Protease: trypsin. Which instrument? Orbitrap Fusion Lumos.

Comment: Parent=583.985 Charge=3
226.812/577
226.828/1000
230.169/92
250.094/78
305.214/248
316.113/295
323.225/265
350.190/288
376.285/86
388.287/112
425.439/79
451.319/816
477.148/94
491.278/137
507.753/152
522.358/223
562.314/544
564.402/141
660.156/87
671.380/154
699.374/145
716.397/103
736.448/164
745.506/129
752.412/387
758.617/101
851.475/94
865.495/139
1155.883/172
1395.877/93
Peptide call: [TMTpro]-GQ[Deamidated]AHWEGDIK[TMTpro], almost certain, 98%
Molecular formula: C66[13C]14H122N16[15N]4O23
Share of listed intensity explained: 42%
Neutral mass: 1748.933 Da
Identified fragments: y1 451.319, b3 562.314, b4++ 350.190, whole tag 305.214, y4 736.448, a4 671.380, b6++ 507.753, b4 699.374, y2 564.402, y5 865.495, b2 491.278